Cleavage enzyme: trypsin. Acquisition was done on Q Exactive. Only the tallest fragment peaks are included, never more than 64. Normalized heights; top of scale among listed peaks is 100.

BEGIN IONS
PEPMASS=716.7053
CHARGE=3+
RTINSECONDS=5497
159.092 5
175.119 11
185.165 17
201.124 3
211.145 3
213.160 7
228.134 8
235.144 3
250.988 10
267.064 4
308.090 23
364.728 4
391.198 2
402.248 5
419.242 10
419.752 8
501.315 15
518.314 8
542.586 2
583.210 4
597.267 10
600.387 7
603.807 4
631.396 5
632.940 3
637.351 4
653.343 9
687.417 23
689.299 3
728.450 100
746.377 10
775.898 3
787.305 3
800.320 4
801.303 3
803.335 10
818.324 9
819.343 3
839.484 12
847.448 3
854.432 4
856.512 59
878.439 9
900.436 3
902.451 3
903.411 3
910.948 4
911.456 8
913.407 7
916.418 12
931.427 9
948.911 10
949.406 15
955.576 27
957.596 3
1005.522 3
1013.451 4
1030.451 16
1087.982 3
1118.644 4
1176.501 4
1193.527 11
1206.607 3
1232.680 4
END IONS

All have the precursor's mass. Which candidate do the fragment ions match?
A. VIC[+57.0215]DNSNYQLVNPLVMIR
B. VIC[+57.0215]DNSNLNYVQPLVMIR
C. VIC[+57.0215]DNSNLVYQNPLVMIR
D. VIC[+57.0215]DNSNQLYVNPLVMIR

The peptide is VIC[+57.0215]DNSNLNYVQPLVMIR (B). The b and y ion matches total 9 for A, 16 for B, 11 for C and 9 for D.

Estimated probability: 99%
Peaks accounted for:
175.119 → y1
185.165 → a2
211.145 → PL internal
213.160 → b2
228.134 → NL internal
364.728 → y6(2+)
391.198 → LNY internal
419.242 → y3
518.314 → y4
631.396 → y5
689.299 → b6
728.450 → y6
803.335 → b7
839.484 → y7-NH3
856.512 → y7
916.418 → b8
955.576 → y8
1030.451 → b9
1118.644 → y9
1176.501 → b10-NH3
1193.527 → b10
1232.680 → y10